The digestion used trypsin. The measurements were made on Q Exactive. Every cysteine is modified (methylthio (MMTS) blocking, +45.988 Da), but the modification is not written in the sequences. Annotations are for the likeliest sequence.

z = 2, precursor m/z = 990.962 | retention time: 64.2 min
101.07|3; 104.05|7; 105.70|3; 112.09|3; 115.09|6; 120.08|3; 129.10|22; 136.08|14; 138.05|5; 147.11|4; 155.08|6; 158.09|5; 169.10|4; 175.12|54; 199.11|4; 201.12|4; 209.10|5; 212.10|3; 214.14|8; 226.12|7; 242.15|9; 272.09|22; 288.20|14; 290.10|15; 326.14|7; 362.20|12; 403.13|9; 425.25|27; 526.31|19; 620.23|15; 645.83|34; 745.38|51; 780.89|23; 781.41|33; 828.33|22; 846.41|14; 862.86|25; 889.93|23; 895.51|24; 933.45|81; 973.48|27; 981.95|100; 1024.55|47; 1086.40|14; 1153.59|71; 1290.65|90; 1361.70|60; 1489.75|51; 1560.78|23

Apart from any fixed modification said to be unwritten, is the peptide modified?
Yes (deamidation on N1).

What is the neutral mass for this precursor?
From (m/z − 1.00728) × 2 we get 1979.909 Da.

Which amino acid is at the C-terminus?
Arginine (R).

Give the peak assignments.
101.07 -> imm. Q, 104.05 -> imm. M, 112.09 -> imm. R-NH3, 158.09 -> y1-NH3+, 175.12 -> y1+, 209.10 -> AH internal, 242.15 -> LQ internal, 272.09 -> b3-H2O+, 288.20 -> y2+, 290.10 -> b3+, 403.13 -> b4-H2O+, 526.31 -> y4+, 620.23 -> b7+, 645.83 -> y10++, 745.38 -> y13++, 780.89 -> y14++, 828.33 -> b9+, 846.41 -> y15++, 889.93 -> y16++, 895.51 -> y7+, 933.45 -> y17++, 981.95 -> prec-H2O++, 1024.55 -> y8+, 1086.40 -> b11+, 1153.59 -> y9+, 1290.65 -> y10+, 1361.70 -> y11+, 1489.75 -> y13+, 1560.78 -> y14+

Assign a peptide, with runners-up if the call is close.
N(deam)SSMAGAAHEELQQTHIR (99%)

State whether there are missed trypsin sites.
There are none.

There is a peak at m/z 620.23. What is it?
The peak at m/z 620.23 comes from b7+, that is, the first 7 residues (NSSMAGA), charge 1+.

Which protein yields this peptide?
Lamin-A (LMNA, P13648), residues 280 to 297.

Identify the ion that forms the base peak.
mz=981.95; ion=prec-H2O++; description=the whole peptide after loss of water